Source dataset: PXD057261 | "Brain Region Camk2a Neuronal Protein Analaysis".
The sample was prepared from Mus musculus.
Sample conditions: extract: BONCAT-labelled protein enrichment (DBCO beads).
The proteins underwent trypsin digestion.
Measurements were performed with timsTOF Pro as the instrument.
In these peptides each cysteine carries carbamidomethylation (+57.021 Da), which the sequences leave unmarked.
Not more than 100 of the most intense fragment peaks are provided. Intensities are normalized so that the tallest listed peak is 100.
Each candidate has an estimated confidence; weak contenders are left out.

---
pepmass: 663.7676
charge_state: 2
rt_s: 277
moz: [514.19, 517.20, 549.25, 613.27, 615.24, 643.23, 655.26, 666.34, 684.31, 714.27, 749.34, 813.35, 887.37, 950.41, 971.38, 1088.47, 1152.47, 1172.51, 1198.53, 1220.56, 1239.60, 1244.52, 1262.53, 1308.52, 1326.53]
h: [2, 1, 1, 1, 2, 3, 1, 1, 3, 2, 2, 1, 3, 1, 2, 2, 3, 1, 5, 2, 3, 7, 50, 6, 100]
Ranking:
* SSSDHEATAM[Oxidation]M[Oxidation]K | 90%
Mass error: -1.6 ppm; Explained intensity: 59%; Cleavages seen: 6 of 11; Protein: Outer mitochondrial transmembrane helix translocase (Atad1, Q9D5T0); Measured neutral mass: 1325.521 Da; Order taken from the database: S3-D4, T8-M10, M11-K12
Assigned peaks: 613.27 y5, 684.31 y6, 813.35 y7, 950.41 y8, 1152.47 y10, 514.19 b5, 643.23 b6, 714.27 b7, 517.20 b10(2+), 1088.47 y10-CH4SO, 655.26 precursor-NH3(2+), 1326.53 precursor